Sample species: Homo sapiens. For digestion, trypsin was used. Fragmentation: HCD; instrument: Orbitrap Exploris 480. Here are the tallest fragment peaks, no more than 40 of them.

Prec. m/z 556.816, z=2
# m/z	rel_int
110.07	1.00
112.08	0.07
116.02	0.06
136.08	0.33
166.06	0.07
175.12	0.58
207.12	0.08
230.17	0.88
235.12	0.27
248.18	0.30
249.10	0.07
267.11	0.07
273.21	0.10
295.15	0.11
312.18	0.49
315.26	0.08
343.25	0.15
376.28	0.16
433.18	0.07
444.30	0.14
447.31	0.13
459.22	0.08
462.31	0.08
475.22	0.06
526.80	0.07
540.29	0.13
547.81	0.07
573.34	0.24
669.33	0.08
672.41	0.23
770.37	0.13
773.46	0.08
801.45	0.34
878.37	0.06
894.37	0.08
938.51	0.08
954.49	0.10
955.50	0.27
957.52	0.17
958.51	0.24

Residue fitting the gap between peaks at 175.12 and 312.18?
Measured gap 137.06 versus residue mass 137.06: a match to histidine (H).

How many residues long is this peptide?
Residue count: 7.

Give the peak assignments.
110.07 [imm(H)], 175.12 [y1], 230.17 [cleaved tag], 249.10 [int(EH-H2O)], 267.11 [int(EH)], 295.15 [y2-NH3], 312.18 [y2], 315.26 [a1], 343.25 [b1], 444.30 [b2], 540.29 [y4], 547.81 [p-H2O++], 573.34 [b3], 669.33 [y5], 672.41 [b4], 770.37 [y6], 773.46 [a5], 801.45 [b5], 938.51 [b6]

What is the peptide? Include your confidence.
[+229.1629]-LTQ[+0.9840]VEHR
Match probability: 0.99

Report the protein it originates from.
Pigment epithelium-derived factor (SERPINF1, P36955), residues 353 to 359; the same sequence is also encoded elsewhere (other genes: 1).

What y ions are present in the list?
y1, y2, y4, y5 and y6.

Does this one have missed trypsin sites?
No site was missed.